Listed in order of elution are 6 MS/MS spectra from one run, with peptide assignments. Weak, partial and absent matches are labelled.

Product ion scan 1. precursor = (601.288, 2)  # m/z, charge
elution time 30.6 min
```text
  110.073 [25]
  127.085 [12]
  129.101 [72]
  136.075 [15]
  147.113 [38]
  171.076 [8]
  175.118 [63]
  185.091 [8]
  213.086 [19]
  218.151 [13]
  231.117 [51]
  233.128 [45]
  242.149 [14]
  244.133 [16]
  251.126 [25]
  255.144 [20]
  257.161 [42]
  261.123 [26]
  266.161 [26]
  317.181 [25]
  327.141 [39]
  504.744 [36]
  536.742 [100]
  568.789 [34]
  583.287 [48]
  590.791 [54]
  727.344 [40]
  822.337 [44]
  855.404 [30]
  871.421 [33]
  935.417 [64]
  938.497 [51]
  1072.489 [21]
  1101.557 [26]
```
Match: KHLYDSM(ox)YK selected as M+1
ID confidence: 0.90
Backbone bonds with an ion: 4 of 8
Organism: Heligmosomoides polygyrus
Precursor neutral mass: 1200.561 Da (M+1 peak)
Fragment assignments: 110.073 [imm. H], 129.101 [y(1)-H2O], 136.075 [imm. Y], 147.113 [y(1)], 266.161 [b(2)], 504.744 [y(8)-CH4SO^2+], 536.742 [y(8)^2+], 568.789 [p-CH4SO^2+], 727.344 [b(6)-NH3], 822.337 [y(6)], 871.421 [y(7)-CH4SO], 935.417 [y(7)]

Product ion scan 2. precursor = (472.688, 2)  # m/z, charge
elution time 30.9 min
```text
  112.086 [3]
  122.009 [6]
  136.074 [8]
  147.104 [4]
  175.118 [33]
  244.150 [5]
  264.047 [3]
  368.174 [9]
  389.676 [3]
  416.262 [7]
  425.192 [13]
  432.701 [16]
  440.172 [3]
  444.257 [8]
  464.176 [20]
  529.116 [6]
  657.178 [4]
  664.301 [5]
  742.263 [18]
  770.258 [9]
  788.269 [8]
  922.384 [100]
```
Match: C(mmts)NNEQLR plus a sodium ion in place of a proton (+21.982 Da), site not determined
ID confidence: 0.90
Organism: Heligmosomoides polygyrus
Precursor neutral mass: 943.361 Da
Fragment assignments: 112.086 [imm. R-NH3], 122.009 [a(1)], 175.118 [y(1)], 264.047 [b(2)], 389.676 [y(6)-NH3^2+], 416.262 [y(3)], 464.176 [p-NH3^2+], 529.116 [b(4)], 657.178 [b(5)], 664.301 [y(5)-NH3], 742.263 [a(6)], 770.258 [b(6)]

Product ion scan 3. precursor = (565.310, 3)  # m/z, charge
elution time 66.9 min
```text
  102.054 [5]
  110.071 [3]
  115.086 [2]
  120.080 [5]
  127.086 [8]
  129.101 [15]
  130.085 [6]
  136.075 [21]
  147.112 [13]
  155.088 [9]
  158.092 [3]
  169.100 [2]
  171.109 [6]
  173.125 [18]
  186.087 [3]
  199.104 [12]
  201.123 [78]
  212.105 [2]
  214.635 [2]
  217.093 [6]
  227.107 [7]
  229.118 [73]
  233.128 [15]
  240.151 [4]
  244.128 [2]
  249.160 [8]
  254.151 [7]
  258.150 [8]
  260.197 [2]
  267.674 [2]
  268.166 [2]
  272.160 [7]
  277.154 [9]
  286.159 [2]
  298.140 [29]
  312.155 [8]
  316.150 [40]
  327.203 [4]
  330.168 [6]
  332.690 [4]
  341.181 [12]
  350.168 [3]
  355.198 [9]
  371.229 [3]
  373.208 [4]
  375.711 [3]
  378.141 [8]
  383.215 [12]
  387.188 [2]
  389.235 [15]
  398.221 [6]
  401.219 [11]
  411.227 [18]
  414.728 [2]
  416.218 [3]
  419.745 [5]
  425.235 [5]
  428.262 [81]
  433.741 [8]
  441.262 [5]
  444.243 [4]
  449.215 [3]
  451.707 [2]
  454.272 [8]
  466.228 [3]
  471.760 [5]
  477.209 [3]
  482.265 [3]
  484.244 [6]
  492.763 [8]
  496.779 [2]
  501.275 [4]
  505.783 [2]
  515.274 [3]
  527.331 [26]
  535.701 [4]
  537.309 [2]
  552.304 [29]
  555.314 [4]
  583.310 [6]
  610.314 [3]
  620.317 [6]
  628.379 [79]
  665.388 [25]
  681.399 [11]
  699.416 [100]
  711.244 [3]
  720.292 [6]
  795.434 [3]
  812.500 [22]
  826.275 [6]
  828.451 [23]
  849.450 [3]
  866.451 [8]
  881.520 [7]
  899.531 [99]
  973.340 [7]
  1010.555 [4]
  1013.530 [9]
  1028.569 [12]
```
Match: unknown
Precursor neutral mass: 1692.908 Da

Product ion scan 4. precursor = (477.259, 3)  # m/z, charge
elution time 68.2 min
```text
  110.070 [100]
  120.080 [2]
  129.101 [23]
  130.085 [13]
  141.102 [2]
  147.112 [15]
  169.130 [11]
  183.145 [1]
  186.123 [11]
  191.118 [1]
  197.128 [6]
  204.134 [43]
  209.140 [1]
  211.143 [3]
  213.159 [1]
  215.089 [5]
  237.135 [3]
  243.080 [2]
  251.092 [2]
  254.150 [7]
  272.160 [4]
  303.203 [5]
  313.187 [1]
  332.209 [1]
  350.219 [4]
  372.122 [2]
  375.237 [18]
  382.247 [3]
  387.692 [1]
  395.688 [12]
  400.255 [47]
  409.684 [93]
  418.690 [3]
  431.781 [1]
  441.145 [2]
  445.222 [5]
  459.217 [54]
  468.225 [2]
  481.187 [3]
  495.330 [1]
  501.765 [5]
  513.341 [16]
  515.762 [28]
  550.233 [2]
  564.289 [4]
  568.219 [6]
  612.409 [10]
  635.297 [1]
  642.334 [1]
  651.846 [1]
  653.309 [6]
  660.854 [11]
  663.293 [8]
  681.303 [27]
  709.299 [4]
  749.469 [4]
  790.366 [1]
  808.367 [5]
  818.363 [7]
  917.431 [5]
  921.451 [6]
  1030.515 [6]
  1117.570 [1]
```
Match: HT(-h2o)MESLHVIPVGK
ID confidence: 0.55
Alternatives: HTME(-h2o)SLHVIPVGK (0.15); HTMES(-h2o)LHVIPVGK (0.10)
Precursor neutral mass: 1428.755 Da
Fragment assignments under the best match: 110.070 [imm. H], 129.101 [y(1)-H2O], 130.085 [y(1)-NH3], 147.112 [y(1)], 186.123 [y(2)-H2O], 197.128 [int(PV)], 204.134 [y(2)], 209.140 [int(HV-CO)], 211.143 [int(IP)], 213.159 [int(VI)], 237.135 [int(HV)], 254.150 [int(PVG)], 303.203 [y(3)], 350.219 [int(LHV)], 375.237 [y(7)^2+], 382.247 [y(4)-H2O], 400.255 [y(4)], 409.684 [b(7)^2+], 431.781 [y(8)^2+], 459.217 [b(8)^2+], 481.187 [b(4)], 513.341 [y(5)], 515.762 [b(9)^2+], 564.289 [b(10)^2+], 568.219 [b(5)], 612.409 [y(6)], 642.334 [b(12)^2+], 653.309 [a(6)], 663.293 [b(6)-H2O], 681.303 [b(6)], 749.469 [y(7)], 790.366 [a(7)], 818.363 [b(7)], 917.431 [b(8)], 1030.515 [b(9)]

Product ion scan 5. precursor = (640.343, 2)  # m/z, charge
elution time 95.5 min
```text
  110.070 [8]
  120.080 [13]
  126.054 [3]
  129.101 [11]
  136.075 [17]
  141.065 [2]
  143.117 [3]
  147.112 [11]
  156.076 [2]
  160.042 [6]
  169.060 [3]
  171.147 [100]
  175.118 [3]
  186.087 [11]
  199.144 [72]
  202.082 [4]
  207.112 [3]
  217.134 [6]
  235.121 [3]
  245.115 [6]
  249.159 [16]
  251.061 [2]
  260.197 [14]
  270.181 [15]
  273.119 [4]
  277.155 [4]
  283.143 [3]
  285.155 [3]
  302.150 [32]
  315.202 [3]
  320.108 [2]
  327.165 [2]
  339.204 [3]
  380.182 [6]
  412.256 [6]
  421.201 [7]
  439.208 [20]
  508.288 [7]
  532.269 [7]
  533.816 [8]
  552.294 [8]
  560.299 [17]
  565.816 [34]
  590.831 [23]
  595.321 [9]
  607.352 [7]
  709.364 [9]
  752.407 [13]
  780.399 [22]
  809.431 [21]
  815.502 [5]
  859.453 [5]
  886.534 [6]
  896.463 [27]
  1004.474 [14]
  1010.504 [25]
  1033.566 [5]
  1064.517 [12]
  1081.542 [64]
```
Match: VVANSGSIIHPW
ID confidence: 0.99
Backbone bonds with an ion: 8 of 11
Organism: Heligmosomoides polygyrus
Precursor neutral mass: 1278.671 Da
Specificity: one end was not made by the enzyme
Fragment assignments: 110.070 [imm. H], 171.147 [a(2)], 186.087 [int(AN)], 199.144 [b(2)], 202.082 [int(NS)], 270.181 [b(3)], 273.119 [int(ANS)], 285.155 [int(VAN)], 302.150 [y(2)], 421.201 [y(3)-H2O], 439.208 [y(3)], 532.269 [y(10)-H2O^2+], 552.294 [y(4)], 752.407 [y(6)], 809.431 [y(7)], 896.463 [y(8)], 1010.504 [y(9)], 1064.517 [y(10)-NH3], 1081.542 [y(10)]

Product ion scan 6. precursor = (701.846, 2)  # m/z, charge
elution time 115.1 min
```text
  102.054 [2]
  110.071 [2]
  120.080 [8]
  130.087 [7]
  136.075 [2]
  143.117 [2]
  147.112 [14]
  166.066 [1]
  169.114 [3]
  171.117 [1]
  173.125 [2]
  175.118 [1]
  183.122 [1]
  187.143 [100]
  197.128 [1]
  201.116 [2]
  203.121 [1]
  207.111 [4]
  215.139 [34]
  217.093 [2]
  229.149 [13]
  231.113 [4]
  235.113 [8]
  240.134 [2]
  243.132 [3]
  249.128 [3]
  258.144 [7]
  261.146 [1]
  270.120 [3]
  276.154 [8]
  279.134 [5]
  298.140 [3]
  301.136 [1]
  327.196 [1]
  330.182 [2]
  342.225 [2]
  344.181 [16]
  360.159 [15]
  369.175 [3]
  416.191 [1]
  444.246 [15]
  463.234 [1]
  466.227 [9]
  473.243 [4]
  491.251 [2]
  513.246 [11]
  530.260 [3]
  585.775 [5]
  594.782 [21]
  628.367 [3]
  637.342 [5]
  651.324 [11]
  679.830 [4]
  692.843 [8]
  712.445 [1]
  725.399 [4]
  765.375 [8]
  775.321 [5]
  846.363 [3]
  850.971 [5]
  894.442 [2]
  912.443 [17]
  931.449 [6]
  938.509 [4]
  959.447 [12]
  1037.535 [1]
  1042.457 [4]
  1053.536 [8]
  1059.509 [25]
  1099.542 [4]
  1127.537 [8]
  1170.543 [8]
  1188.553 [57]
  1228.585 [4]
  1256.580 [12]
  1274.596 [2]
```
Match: TIEFFDALPAEK and a sodium ion in place of a proton (+21.982 Da), position not fixed by the fragments
ID confidence: 0.90
Organism: Heligmosomoides polygyrus
Precursor neutral mass: 1401.677 Da
Fragment assignments: 102.054 [imm. E], 120.080 [imm. F], 130.087 [y(1)-NH3], 147.112 [y(1)], 187.143 [a(2)], 197.128 [b(2)-H2O], 215.139 [b(2)], 243.132 [int(IE)], 258.144 [y(2)-H2O], 276.154 [y(2)], 298.140 [int(PAE)], 344.181 [b(3)], 444.246 [y(4)], 473.243 [b(4)-H2O], 491.251 [b(4)], 530.260 [y(9)^2+], 585.775 [y(10)-H2O^2+], 594.782 [y(10)^2+], 628.367 [y(6)], 651.324 [y(11)^2+], 692.843 [p-H2O^2+], 765.375 [y(7)], 775.321 [b(6)], 846.363 [b(7)], 912.443 [y(8)], 931.449 [a(8)], 959.447 [b(8)], 1059.509 [y(9)], 1099.542 [a(10)], 1127.537 [b(10)], 1170.543 [y(10)-H2O], 1188.553 [y(10)], 1228.585 [a(11)], 1256.580 [b(11)]

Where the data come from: The sample comes from Heligmosomoides polygyrus bakeri. Recorded for this sample: material: excretory-secretory products; time: L4 stage (6 days post infection). Protein cleavage by trypsin. The instrument in this experiment was LTQ Orbitrap Elite.